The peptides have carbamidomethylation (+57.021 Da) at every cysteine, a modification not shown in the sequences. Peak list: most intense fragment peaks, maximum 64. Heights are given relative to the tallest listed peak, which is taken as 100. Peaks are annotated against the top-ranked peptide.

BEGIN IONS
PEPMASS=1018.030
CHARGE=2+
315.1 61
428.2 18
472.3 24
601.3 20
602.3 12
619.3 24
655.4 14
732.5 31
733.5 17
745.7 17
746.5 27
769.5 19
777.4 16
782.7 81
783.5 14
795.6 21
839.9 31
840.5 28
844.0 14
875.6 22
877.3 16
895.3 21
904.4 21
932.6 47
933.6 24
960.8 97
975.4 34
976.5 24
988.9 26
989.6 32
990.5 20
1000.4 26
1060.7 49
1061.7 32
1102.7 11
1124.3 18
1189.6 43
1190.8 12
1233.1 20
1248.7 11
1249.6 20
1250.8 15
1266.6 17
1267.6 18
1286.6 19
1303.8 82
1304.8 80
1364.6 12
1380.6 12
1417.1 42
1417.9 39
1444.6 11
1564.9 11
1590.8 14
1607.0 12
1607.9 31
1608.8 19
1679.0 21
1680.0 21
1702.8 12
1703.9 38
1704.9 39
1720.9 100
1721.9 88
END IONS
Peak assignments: {"y3 +PAK": 315.1, "y4 +I": 428.2, "y7 +GAV": 655.4, "y8 +N": 769.5, "y9 +Y": 932.6, "y10 +K": 1060.7, "y11 +E": 1189.6, "y12 +N": 1303.8, "y13 +I": 1417.1, "y14++ +F": 782.7, "y15 +D": 1679.0, "y15++": 839.9, "y16++ +Q": 904.4, "y17++ +I": 960.8, "b4": 472.3, "b5 +F": 619.3, "b6 +I": 732.5, "b8 +NE": 975.4, "b10 +KY": 1266.6, "b11 +N": 1380.6, "b14 +GAV": 1607.9, "b15 +I": 1720.9, "b5-H2O": 601.3, "b10-H2O": 1248.7, "b10-NH3": 1249.6, "b14-NH3": 1590.8, "b15-H2O": 1702.8, "b15-NH3": 1703.9, "b6 M+1": 733.5, "y9 M+1": 933.6, "b8 M+1": 976.5, "y10 M+1": 1061.7, "y11 M+1": 1190.8, "b10-NH3 M+1": 1250.8, "y12 M+1": 1304.8, "y13 M+1": 1417.9, "b14 M+1": 1608.8, "y15 M+1": 1680.0, "b15-NH3 M+1": 1704.9, "b15 M+1": 1721.9}
ID: DIQDFINEKYNGAVIPAK
Confidence: very high, 99%
Modified residues: none; Formula: C92H143N23O29; Calculated mass: 2034.0422 Da; Matched intensity: 76%; Backbone bonds with an ion: 13 of 17; Protein: Lipoprotein (NWMN_0782, A0A0H3K6X5); Location: 256-273; Taxon: Staphylococcus aureus; Residues the ladder does not order: G12-V14, P16-K18

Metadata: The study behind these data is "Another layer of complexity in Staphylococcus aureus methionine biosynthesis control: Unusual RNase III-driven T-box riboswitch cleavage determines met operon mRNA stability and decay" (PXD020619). The analysed material came from Staphylococcus aureus subsp. aureus str. Newman. Sample conditions: strain: Newman; material: cells; medium: chemically defined medium without methionine; treatment: methionine addition after methionine deprivation; dose: 10 mM methionine. The proteins had been digested by trypsin. Fragment tolerance: 0.5 m/z.